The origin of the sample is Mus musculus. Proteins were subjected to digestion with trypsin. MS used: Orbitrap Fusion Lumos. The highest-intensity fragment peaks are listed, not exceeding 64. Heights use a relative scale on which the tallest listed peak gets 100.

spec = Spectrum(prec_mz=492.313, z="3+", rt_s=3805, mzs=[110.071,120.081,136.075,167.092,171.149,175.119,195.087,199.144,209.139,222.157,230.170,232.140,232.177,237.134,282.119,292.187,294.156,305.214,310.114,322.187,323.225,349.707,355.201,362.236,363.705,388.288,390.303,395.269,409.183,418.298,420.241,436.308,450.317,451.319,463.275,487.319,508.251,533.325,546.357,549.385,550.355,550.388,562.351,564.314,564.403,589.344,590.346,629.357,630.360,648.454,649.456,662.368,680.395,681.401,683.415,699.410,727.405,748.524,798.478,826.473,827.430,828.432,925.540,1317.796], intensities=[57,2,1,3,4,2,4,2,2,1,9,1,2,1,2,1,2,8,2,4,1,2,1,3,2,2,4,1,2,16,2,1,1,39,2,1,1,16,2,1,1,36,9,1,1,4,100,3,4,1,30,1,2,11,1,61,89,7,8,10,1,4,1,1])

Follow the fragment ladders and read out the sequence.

The neutral mass calculated from the precursor m/z 492.313 and charge 3+ is 1473.917 Da.

y series read C-terminus first; origin at water plus a proton (19.018):
y1 451.319: +432.301 = K(+304.21)
y2 550.388: +99.069 = V
y3 649.456: +99.068 = V
y4 748.524: +99.068 = V
Difference between MH+ and the last y ion: 726.40 = unidentified residues

b series from the N-terminal end, starting value H+ (1.007):
b1 418.298: +417.291 = L/I with the terminal +304.21
b2 533.325: +115.027 = a mass that would fit D
b3 590.346: +57.021 = G
b4 727.405: +137.059 = H
b5 826.473: +99.068 = V
b6 925.540: +99.067 = V
MH+ - H2O - last b ion: 531.37 = a gap that may be K(+304.21) + V (this step gives no order)

Putting the steps together: (tmtpro)-L[115.027 Da]GHVVVK(tmtpro). This is not a full sequence. L is written for L/I.

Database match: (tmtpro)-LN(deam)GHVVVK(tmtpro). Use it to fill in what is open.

N(deam) accounts for the 115.027 gap (calc. 115.027).
Whole peptide: calculated 1473.916 Da, measured 1473.917.

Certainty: near certain
Matched peaks:
* 590.346 = b3
* 727.405 = b4
* 699.410 = a4
* 110.071 = imm H
* 451.319 = y1
* 550.388 = y2
* 649.456 = y3
* 533.325 = b2
* 418.298 = b1
* 826.473 = b5
* 562.351 = a3
* 305.214 = whole tag
* 798.478 = a5
* 748.524 = y4
* 171.149 = int(VV-CO)
* 390.303 = a1
* 195.087 = int(GH)
* 167.092 = int(GH-CO)
* 209.139 = int(HV-CO)
* 310.114 = int(N(deam)GH)
* 294.156 = int(GHV)
* 409.183 = int(N(deam)GHV)
* 199.144 = int(VV)
* 463.275 = b6++
* 355.201 = b4-H2O++
* 237.134 = int(HV)
* 925.540 = b6